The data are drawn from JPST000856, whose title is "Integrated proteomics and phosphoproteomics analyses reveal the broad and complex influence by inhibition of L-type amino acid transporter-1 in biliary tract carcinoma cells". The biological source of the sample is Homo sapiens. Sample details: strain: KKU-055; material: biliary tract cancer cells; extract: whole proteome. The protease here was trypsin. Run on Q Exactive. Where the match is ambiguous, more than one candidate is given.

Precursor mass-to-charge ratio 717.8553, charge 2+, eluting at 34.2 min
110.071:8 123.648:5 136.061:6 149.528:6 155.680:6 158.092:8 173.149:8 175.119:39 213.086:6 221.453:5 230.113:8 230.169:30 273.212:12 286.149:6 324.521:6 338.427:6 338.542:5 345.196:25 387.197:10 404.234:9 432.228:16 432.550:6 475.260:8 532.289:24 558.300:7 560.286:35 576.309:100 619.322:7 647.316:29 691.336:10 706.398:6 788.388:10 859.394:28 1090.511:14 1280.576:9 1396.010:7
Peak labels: y1-NH3 at 158.09; y1 at 175.12; int PN[+0.9840] at 213.09; int TQ at 230.11; tag ion at 230.17; y2-NH3 at 286.15; b1 at 345.20; y3-NH3 at 387.20; a2 at 404.23; b2 at 432.23; y4 at 475.26; a3 at 532.29; y5-H2O at 558.30; b3 at 560.29; y5 at 576.31; a4 at 619.32; b4 at 647.32; y6 at 691.34; y7 at 788.39; b6 at 859.39; y10 at 1090.51
Proposed sequence: [+229.1629]-DSQSPN[+0.9840]TATQR - near certain
Mods: a TMT 6/10/11-plex tag on the N-terminus and deamidation on N6
Formula: C54[13C]4H96N17[15N]O24
Calculated monoisotopic mass: 1433.6949 Da
Precursor mass error: +0.8 ppm
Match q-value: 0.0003
Protein: Transportin-2 (TNPO2, O14787)
Residues: 19-29
Observed mass: 1433.696 Da